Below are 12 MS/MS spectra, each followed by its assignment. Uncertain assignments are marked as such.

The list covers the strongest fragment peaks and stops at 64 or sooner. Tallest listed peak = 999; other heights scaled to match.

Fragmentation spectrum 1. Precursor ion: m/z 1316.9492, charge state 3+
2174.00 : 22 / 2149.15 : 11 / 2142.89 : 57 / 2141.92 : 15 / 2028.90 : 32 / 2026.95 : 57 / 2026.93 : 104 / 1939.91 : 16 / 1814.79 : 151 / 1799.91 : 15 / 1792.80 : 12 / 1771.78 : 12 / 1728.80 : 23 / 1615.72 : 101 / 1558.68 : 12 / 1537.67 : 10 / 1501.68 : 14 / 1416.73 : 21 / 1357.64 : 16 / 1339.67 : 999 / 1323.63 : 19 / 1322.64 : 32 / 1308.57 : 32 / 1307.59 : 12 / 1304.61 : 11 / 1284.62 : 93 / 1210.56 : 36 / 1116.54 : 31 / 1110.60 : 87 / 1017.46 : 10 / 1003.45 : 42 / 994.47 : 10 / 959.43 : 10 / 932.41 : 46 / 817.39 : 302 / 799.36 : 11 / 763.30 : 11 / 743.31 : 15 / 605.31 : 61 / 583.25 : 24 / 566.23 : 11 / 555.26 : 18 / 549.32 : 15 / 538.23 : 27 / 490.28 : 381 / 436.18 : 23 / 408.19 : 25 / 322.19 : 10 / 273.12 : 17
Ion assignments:
1339.67 → y(25)-NH3++
1814.79 → b(32)-H2O++
1615.72 → b(28)++
1284.62 → y(12)-NH3
408.19 → y(8)-NH3++
2174.00 → b(19)-NH3
1416.73 → y(13)
994.47 → b(8)
Rank 1: GDDPYWFLPYLYGEGGNM(ox)VDARDKIVEIDDDAGVK
ID confidence: tentative, 60%
Alternative assignments: none found

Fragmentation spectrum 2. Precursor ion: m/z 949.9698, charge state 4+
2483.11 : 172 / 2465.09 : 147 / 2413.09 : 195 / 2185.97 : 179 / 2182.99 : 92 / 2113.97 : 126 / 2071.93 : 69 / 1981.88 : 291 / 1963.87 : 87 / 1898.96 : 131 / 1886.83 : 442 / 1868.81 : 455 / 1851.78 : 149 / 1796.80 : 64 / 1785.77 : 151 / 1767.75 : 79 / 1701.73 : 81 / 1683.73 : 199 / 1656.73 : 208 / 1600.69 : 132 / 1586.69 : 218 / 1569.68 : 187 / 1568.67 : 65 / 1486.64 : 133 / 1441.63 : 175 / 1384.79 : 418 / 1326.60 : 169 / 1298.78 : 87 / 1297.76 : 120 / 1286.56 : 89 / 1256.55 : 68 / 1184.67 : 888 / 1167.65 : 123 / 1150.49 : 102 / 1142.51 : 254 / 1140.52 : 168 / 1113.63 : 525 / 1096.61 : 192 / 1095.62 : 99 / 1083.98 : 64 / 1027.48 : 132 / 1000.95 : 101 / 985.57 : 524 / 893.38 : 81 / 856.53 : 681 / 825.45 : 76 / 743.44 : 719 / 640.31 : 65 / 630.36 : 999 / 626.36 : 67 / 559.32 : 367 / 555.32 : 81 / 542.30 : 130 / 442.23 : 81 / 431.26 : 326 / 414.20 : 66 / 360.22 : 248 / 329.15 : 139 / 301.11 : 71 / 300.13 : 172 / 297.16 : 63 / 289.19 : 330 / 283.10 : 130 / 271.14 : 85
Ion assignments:
630.36 → y(7)
1184.67 → y(12)
743.44 → y(8)
856.53 → y(9)
1113.63 → y(11)
985.57 → y(10)
1868.81 → b(17)-H2O
1886.83 → b(17)
1384.79 → y(14)
559.32 → y(6)
289.19 → y(3)
431.26 → y(5)
1981.88 → b(18)-H2O
360.22 → y(4)
1656.73 → b(15)
2413.09 → b(22)
1096.61 → y(11)-NH3
2185.97 → b(20)
1441.63 → b(12)
300.13 → b(3)
2483.11 → b(23)-NH3
1326.60 → b(11)
1140.52 → b(10)
1785.77 → b(16)
329.15 → int(AQE)
283.10 → b(3)-NH3
542.30 → y(6)-NH3
1167.65 → y(12)-NH3
1297.76 → y(13)
1095.62 → y(11)-H2O
1298.78 → y(13) 13C
271.14 → int(AQA)
893.38 → b(16)++
442.23 → int(IAQE)
1767.75 → b(16)-H2O
301.11 → int(ADN)
414.20 → int(LADN)
640.31 → b(6)-NH3
1568.67 → b(14)-NH3
Rank 1: GQNPLFQSHMWDGSAETLADNLSIAQELLAQAAAAK
ID confidence: firm, 99%
Alternative assignments: none found

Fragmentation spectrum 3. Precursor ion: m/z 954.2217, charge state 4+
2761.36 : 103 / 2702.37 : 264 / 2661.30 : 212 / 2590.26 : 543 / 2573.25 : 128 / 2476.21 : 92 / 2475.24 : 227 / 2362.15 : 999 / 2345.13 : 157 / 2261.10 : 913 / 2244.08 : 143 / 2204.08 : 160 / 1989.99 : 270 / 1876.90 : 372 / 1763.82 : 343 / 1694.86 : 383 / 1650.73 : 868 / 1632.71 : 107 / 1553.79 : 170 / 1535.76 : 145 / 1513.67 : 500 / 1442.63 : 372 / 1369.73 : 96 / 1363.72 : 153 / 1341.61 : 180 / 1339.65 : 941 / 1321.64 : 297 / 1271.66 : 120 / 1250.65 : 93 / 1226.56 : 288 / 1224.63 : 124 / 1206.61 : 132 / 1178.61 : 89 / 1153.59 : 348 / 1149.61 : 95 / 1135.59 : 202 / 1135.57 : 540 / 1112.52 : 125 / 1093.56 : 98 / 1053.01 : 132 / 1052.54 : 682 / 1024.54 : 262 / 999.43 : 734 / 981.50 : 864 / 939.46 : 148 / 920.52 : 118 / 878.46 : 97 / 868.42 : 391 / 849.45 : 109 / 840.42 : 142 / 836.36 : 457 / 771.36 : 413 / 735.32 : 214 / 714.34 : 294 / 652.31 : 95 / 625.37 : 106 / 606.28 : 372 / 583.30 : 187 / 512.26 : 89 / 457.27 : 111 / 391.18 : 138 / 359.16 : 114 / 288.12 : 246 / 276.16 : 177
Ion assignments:
2362.15 → y(21)
1339.65 → b(14)
2261.10 → y(20)
1650.73 → y(14)
981.50 → b(10)
999.43 → y(8)
1052.54 → b(11)
2590.26 → y(23)
1135.57 → b(12)-H2O
1513.67 → y(13)
836.36 → y(7)
771.36 → b(8)
868.42 → b(9)
606.28 → y(5)
1442.63 → y(12)
1876.90 → y(16)
1153.59 → b(12)
1763.82 → y(15)
1321.64 → b(14)-H2O
714.34 → b(7)
1226.56 → y(10)
1989.99 → y(17)
2702.37 → b(27)
1024.54 → a(11)
288.12 → int(TAD)
2475.24 → y(22)
735.32 → y(6)
2661.30 → y(24)
583.30 → b(6)
276.16 → y(2)
1553.79 → b(16)
2204.08 → y(19)
2345.13 → y(21)-NH3
1535.76 → b(16)-H2O
2244.08 → y(20)-NH3
840.42 → a(9)
391.18 → y(3)
1053.01 → y(18)++
1206.61 → b(13)-H2O
2573.25 → y(23)-NH3
1112.52 → y(9)
1224.63 → b(13)
359.16 → y(6)-H2O++
1632.71 → y(14)-H2O
2476.21 → y(22) 13C
512.26 → b(5)
Rank 1: LGFGHAMGPLATADLTGVDILLHATDNIYTESQDEK
ID confidence: firm, 99%
Alternative assignments: none found

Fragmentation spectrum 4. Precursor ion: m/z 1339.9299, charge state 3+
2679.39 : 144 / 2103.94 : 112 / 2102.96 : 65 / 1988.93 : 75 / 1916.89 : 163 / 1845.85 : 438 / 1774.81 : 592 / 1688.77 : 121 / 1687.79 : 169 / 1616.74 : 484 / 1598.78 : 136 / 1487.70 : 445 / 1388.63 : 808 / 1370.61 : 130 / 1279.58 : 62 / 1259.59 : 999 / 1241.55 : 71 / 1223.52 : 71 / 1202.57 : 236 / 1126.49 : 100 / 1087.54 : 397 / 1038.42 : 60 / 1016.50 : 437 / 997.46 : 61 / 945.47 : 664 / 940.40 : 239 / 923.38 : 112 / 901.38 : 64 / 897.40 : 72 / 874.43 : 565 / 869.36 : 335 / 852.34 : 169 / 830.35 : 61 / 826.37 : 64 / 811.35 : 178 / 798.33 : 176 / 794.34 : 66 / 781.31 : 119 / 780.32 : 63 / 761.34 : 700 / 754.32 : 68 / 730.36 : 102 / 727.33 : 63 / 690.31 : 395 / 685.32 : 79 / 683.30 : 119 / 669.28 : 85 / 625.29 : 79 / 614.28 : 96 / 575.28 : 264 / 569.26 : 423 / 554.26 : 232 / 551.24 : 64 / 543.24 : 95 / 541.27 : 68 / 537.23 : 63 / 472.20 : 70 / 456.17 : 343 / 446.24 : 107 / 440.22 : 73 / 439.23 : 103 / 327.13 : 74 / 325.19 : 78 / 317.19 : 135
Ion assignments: no ion series assigned
Rank 1: unidentified

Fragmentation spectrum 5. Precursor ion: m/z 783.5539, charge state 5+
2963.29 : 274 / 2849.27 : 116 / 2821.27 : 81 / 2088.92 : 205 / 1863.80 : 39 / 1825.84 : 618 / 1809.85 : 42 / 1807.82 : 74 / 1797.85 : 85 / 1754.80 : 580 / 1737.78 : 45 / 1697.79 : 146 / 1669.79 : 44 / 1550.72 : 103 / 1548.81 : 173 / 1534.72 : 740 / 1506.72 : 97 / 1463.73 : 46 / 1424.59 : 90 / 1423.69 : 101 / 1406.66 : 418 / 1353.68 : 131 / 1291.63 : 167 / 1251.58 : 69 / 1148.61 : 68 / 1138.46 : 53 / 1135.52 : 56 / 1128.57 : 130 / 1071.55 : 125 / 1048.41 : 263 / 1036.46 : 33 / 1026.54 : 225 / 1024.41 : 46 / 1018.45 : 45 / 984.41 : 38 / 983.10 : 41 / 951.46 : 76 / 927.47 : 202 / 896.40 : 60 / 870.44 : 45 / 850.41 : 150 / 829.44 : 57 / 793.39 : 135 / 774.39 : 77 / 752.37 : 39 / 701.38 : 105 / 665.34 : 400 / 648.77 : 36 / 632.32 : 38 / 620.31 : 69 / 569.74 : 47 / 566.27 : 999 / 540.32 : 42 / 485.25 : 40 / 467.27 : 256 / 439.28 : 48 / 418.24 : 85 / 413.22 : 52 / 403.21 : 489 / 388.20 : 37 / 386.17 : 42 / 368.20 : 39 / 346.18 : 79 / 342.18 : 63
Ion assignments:
566.27 → y(6)
1534.72 → b(14)
1825.84 → b(17)
1754.80 → b(16)
403.21 → y(5)
1406.66 → b(13)
665.34 → y(7)
2963.29 → b(28)
467.27 → b(5)
2088.92 → y(21)
1291.63 → b(12)
850.41 → y(9)
1697.79 → b(15)
793.39 → y(8)
1128.57 → b(11)
1071.55 → b(10)
2849.27 → b(27)
701.38 → b(7)
1506.72 → a(14)
1797.85 → a(17)
2821.27 → a(27)
346.18 → y(4)
951.46 → y(10)
1807.82 → b(17)-H2O
829.44 → b(8)
439.28 → a(5)
1737.78 → b(16)-NH3
1669.79 → a(15)
386.17 → y(5)-NH3
1863.80 → y(19)
1036.46 → y(21)-NH3++
Rank 1: RGPGVPHQNQGYDQYGAPQGPGHDDGYNTGQVYGGGGR
ID confidence: firm, 99%
Alternative assignments: none found

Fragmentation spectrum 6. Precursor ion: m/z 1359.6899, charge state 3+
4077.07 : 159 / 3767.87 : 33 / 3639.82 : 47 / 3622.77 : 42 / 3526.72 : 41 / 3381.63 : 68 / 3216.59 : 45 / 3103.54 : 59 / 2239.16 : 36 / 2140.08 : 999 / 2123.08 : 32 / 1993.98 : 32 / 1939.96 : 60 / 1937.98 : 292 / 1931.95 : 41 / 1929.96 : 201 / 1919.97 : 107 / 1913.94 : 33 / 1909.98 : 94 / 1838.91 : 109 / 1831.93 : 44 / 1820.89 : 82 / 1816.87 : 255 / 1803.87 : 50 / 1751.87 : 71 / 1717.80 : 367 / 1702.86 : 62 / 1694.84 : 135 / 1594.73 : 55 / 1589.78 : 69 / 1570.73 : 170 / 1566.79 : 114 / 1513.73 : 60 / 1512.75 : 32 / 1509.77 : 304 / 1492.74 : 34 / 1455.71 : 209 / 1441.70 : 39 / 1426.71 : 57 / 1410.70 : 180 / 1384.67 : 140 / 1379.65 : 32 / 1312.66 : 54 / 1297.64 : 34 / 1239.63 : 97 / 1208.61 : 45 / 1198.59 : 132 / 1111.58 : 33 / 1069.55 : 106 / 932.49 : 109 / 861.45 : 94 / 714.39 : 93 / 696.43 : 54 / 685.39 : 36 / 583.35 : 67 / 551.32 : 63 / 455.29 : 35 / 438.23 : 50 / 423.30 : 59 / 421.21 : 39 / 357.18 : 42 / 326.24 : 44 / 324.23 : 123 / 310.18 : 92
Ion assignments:
2140.08 → y(17)
1717.80 → y(13)
1509.77 → b(13)
1937.98 → b(18)
1816.87 → y(14)
1455.71 → y(11)
1929.96 → y(15)
1410.70 → b(12)
1570.73 → y(12)
4077.07 → precursor
1384.67 → y(10)
1694.84 → b(15)
1198.59 → y(9)
324.23 → int(PIL)
1566.79 → b(14)
932.49 → y(7)
1838.91 → b(17)
1919.97 → b(18)-H2O
1069.55 → y(8)
1239.63 → b(10)
861.45 → y(6)
1909.98 → a(18)
714.39 → y(5)
310.18 → y(2)
1820.89 → b(17)-H2O
1751.87 → b(16)
3381.63 → y(29)
583.35 → b(5)
551.32 → y(4)
423.30 → int(VPIL)
3103.54 → y(27)
696.43 → b(6)
438.23 → y(3)
3639.82 → b(32)
3216.59 → b(29)
326.24 → b(3)
3622.77 → y(31)
357.18 → int(VEQ)
3526.72 → b(31)
421.21 → y(3)-NH3
685.39 → int(PILVFD)
2239.16 → y(18)
455.29 → b(4)
1492.74 → b(13)-NH3
3767.87 → b(33)
1111.58 → b(9)
2123.08 → y(17)-NH3
Rank 1: LIVEQIYDHQGNVGQGSVPILVFDAWEHAFYLQYK
ID confidence: firm, 99%
Alternative assignments: none found

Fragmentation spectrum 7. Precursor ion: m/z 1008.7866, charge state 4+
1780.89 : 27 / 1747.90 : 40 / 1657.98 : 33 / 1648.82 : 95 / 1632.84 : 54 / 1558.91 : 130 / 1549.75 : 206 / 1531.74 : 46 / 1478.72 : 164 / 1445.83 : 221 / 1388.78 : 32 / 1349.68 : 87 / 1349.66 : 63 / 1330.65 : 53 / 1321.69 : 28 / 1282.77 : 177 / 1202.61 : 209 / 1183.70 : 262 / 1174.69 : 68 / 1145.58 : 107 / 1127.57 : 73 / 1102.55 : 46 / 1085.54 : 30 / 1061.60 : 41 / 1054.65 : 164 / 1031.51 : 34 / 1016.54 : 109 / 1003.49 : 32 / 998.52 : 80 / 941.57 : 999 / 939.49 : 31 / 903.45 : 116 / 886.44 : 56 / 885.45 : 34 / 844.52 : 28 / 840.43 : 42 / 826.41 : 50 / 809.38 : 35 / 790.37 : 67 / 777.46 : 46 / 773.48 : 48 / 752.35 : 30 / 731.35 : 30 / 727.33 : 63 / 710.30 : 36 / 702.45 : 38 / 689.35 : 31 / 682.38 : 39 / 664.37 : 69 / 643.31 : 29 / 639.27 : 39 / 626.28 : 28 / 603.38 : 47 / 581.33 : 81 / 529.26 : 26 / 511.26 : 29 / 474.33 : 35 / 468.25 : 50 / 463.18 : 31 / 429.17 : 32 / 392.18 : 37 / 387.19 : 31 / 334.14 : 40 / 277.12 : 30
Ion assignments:
941.57 → y(9)
1183.70 → y(11)
1445.83 → y(13)
1202.61 → b(12)
1549.75 → b(15)
1282.77 → y(12)
1054.65 → y(10)
1478.72 → b(14)
1558.91 → y(14)
903.45 → b(9)
1016.54 → b(10)
1145.58 → b(11)
1648.82 → b(16)
1349.68 → b(13)
581.33 → int(PAAVEL)
998.52 → b(10)-H2O
1127.57 → b(11)-H2O
790.37 → b(8)
886.44 → b(9)-NH3
468.25 → int(PAAVE)
773.48 → y(7)
1531.74 → b(15)-H2O
334.14 → int(EGF)
1747.90 → b(17)
702.45 → y(6)
392.18 → int(YVE)
474.33 → y(4)
885.45 → b(9)-H2O
1657.98 → y(15)
429.17 → int(QNEG)
463.18 → int(EGFE)
387.19 → b(4)
277.12 → int(FE)
511.26 → b(6)-H2O
643.31 → b(7)
1321.69 → a(13)
626.28 → b(7)-NH3
844.52 → y(8)
529.26 → b(6)
Rank 1: TVGEAANFLLEGFEAVVAQNEGQVLYVELPAAVELTIK
ID confidence: firm, 99%
Alternative assignments: none found

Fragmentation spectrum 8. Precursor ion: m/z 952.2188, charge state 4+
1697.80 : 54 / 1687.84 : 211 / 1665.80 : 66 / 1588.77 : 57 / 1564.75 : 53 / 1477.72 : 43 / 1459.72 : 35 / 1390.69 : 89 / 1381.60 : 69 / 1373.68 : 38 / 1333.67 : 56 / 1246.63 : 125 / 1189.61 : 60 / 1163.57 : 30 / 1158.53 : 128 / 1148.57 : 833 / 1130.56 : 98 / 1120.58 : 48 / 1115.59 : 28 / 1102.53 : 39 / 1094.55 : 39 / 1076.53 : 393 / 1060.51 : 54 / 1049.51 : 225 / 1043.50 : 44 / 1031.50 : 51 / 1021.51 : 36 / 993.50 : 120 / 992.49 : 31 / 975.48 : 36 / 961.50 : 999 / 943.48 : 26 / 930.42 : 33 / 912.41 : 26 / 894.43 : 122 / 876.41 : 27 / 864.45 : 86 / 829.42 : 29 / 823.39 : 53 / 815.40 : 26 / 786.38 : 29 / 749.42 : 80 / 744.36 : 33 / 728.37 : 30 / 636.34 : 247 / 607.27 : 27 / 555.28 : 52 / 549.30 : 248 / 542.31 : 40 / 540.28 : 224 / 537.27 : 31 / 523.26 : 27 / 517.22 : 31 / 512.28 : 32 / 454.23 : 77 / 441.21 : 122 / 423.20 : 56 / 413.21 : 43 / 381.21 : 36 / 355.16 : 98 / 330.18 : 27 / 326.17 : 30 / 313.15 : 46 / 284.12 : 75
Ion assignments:
961.50 → y(9)
1148.57 → b(10)
1076.53 → y(10)
549.30 → y(5)
636.34 → y(6)
1049.51 → b(9)
540.28 → int(PQSQV)
1687.84 → b(15)
1246.63 → y(12)
441.21 → int(PQSQ)
1130.56 → b(10)-H2O
355.16 → int(PADA)
1390.69 → y(14)
864.45 → y(8)
749.42 → y(7)
454.23 → int(PADAV)
284.12 → int(PAD)
1665.80 → y(17)
1189.61 → y(11)
1588.77 → b(14)
1333.67 → y(13)
1564.75 → y(16)
555.28 → int(PADAVT)
1031.50 → b(9)-H2O
1120.58 → a(10)
313.15 → int(PQS)
413.21 → int(PDIS)
1477.72 → y(15)
542.31 → b(4)
1373.68 → b(12)
381.21 → y(3)
1021.51 → b(19)++
1459.72 → y(15)-H2O
992.49 → b(8)
326.17 → int(LDP)
728.37 → b(6)
829.42 → b(7)
786.38 → b(14)-NH3++
943.48 → y(9)-H2O
Rank 1: KQWVADTYGVPQSQVPADAVTSSGSGLDPDISPAYAK
ID confidence: firm, 99%
Alternative assignments: none found

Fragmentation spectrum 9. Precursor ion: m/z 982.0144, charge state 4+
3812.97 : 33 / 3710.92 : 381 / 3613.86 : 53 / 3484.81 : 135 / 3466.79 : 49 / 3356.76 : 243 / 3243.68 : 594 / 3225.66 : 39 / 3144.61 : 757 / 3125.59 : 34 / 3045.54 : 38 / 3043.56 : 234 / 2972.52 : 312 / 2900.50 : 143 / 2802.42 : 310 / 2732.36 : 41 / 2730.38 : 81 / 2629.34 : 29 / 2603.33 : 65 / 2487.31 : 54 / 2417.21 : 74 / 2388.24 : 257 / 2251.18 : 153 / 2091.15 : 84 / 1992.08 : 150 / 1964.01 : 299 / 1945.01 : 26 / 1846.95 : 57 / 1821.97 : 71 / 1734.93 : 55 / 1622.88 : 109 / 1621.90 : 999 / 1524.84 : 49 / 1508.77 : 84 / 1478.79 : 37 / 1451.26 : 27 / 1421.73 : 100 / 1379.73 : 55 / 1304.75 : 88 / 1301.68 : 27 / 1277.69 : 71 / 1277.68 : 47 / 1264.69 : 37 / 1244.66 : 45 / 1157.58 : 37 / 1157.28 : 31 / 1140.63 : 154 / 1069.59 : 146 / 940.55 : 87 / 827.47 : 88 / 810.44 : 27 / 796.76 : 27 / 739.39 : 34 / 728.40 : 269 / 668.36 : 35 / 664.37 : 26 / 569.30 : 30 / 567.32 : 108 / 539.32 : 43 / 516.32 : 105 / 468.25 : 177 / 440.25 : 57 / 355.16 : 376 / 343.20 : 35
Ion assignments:
3144.61 → y(30)
3243.68 → y(31)
3710.92 → y(35)
355.16 → int(PEQ)
2972.52 → y(28)
2802.42 → y(26)
728.40 → y(6)
2388.24 → y(22)
3356.76 → y(32)
3043.56 → y(29)
468.25 → int(PEQI)
1140.63 → y(10)
2251.18 → y(21)
1992.08 → y(19)
1069.59 → y(9)
3484.81 → y(33)
567.32 → int(PEQIV)
516.32 → y(4)
1421.73 → y(13)
827.47 → y(7)
940.55 → y(8)
1508.77 → y(14)
2091.15 → y(20)
1821.97 → y(17)
1846.95 → y(35)-H2O++
1734.93 → y(16)
2487.31 → y(23)
3613.86 → y(34)
3466.79 → y(33)-H2O
1277.68 → y(11)
3225.66 → y(31)-H2O
668.36 → int(PEQIVT)
343.20 → int(VTAA)
569.30 → b(5)
810.44 → y(7)-NH3
1301.68 → y(24)++
796.76 → y(22)+++
1451.26 → y(27)++
664.37 → b(6)-H2O
Rank 1: LTPEQIVTAAVAEDVHC(cam)VGLSILSGSHAELVPDVLER
ID confidence: firm, 99%
Alternative assignments: none found

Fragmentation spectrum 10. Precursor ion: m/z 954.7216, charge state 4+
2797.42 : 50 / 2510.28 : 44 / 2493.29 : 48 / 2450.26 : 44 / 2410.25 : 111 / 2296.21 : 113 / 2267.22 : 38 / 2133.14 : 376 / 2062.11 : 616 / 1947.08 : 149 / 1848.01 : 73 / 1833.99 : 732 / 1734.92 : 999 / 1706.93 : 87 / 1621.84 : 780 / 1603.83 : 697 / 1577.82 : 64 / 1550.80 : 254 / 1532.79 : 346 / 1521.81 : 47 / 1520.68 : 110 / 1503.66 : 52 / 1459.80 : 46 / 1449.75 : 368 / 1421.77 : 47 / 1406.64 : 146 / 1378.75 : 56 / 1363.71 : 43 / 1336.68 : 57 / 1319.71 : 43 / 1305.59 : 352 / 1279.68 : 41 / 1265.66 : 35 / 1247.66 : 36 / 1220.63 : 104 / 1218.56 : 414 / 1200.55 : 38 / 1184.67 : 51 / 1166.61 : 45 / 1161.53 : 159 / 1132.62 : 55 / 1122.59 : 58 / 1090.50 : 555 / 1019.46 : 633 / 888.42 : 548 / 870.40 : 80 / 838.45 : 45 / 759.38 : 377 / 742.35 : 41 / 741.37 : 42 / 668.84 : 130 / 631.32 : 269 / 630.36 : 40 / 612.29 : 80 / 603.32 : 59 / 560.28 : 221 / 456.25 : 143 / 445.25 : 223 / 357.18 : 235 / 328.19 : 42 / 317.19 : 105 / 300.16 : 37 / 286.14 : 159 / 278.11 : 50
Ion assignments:
1734.92 → b(16)
1621.84 → b(15)
1833.99 → b(17)
1603.83 → b(15)-H2O
1019.46 → y(9)
2062.11 → b(19)
1090.50 → y(10)
888.42 → y(8)
1218.56 → y(12)
759.38 → y(7)
2133.14 → b(20)
1449.75 → b(13)
1305.59 → y(13)
1532.79 → b(14)-H2O
631.32 → y(6)
1550.80 → b(14)
357.18 → b(4)
445.25 → y(4)
560.28 → y(5)
1161.53 → y(11)
286.14 → b(3)
1947.08 → b(18)
1406.64 → y(14)
456.25 → b(5)
668.84 → b(12)++
2296.21 → b(21)
2410.25 → b(22)
1520.68 → y(15)
317.19 → y(3)
1706.93 → a(16)
870.40 → y(8)-H2O
612.29 → b(11)++
603.32 → b(6)
1336.68 → b(12)
1503.66 → y(15)-NH3
278.11 → int(YN)
2797.42 → b(27)
2493.29 → b(23)-H2O
1421.77 → a(13)
1363.71 → b(26)++
328.19 → int(VID)
741.37 → y(7)-H2O
742.35 → y(7)-NH3
1200.55 → y(12)-H2O
300.16 → int(IDA)
Rank 1: DVAAVFPHRDDLLTALVIDAYNTSGAAMEQADQAAR
ID confidence: firm, 99%
Alternative assignments: none found

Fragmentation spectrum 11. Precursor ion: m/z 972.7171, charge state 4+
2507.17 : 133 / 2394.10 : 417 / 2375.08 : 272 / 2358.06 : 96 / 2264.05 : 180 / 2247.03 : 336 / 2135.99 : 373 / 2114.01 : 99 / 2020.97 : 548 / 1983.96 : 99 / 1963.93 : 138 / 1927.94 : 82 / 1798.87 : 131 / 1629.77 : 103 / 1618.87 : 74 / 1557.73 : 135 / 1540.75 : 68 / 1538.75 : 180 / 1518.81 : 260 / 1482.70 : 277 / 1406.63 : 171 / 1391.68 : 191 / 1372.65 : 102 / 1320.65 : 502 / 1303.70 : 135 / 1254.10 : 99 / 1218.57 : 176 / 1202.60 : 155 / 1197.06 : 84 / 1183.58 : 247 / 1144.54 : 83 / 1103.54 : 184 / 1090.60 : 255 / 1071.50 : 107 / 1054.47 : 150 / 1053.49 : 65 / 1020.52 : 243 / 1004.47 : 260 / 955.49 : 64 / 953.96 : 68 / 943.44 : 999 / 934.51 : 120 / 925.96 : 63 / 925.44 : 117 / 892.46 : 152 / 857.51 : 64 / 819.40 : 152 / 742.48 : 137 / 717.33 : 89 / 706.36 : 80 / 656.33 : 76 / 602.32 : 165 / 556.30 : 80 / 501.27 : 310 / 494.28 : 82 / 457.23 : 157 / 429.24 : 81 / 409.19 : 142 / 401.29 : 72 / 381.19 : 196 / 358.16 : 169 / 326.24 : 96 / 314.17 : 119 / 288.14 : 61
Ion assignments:
943.44 → y(8)
501.27 → y(4)
1218.57 → y(10)
1406.63 → y(12)
358.16 → b(3)
602.32 → y(5)
457.23 → b(4)
1054.47 → y(9)-NH3
314.17 → int(DVV)
1071.50 → y(9)
1629.77 → y(28)-NH3++
1144.54 → y(30)+++
1927.94 → b(17)
429.24 → a(4)
556.30 → b(5)
1540.75 → b(14)-NH3
1053.49 → y(9)-H2O
Rank 1: LEDVVGQLDPQHPEELQNALQQGMFQPEDTPEQK
ID confidence: good, 90%
Alternative assignments: none found

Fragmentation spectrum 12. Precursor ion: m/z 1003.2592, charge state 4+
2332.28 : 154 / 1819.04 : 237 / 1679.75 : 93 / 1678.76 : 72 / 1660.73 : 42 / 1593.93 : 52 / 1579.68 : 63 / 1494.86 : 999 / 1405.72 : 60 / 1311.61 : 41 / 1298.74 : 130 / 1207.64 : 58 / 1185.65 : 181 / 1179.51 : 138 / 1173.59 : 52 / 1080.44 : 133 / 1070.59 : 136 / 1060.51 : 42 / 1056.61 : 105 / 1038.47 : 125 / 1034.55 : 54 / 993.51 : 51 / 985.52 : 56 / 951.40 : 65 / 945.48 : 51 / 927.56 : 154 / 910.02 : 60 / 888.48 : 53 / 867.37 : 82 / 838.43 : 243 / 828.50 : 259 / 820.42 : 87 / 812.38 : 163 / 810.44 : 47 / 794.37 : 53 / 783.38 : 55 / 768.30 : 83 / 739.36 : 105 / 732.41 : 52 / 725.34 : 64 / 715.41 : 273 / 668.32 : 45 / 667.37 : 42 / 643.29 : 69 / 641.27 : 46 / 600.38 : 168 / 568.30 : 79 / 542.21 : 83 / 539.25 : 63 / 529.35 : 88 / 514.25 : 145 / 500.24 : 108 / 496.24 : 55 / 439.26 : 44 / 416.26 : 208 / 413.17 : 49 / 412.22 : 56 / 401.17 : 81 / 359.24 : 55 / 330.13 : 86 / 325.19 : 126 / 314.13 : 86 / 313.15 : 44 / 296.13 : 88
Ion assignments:
1494.86 → y(14)
715.41 → y(7)
828.50 → y(8)
1819.04 → y(17)
416.26 → y(4)
1185.65 → y(11)
600.38 → y(6)
812.38 → b(9)
927.56 → y(9)
2332.28 → y(22)
514.25 → int(PDTLS)
1298.74 → y(12)
325.19 → int(PQV)
1038.47 → b(11)
500.24 → b(5)
1056.61 → y(10)
1679.75 → b(17) 13C
529.35 → y(5)
296.13 → int(SPE-H2O)
314.13 → int(SPE)
330.13 → int(AEE)
542.21 → int(PDAEE)
401.17 → int(AEEA)
568.30 → int(PVIEE)
1678.76 → b(17)
725.34 → b(8)
1579.68 → b(16)
539.25 → int(PAGSPE)
910.02 → y(17)++
412.22 → int(SPQV)
359.24 → y(3)
794.37 → b(9)-H2O
1593.93 → y(15)
413.17 → int(EPDA)
641.27 → int(PDAEEV)
668.32 → b(7)
313.15 → int(SPQ)
439.26 → int(PVIE)
667.37 → int(PVIEEV)
1660.73 → b(17)-H2O
Rank 1: VAEEAPAGSPEPDAEEVPDTLSPQVPVIEEVLDAIGIAR
ID confidence: firm, 99%
Alternative assignments: none found

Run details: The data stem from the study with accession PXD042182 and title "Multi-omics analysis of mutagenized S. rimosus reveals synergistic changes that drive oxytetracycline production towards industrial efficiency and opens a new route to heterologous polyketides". The sample analysed here came from Streptomyces rimosus subsp. rimosus. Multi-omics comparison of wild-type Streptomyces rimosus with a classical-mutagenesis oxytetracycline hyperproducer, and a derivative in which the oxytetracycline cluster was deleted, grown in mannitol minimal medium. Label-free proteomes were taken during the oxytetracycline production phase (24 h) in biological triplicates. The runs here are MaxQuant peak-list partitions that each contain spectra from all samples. Proteolytic enzyme: trypsin. Analysis was carried out on Q Exactive HF. Note that fragments of known charge are reported as if singly charged.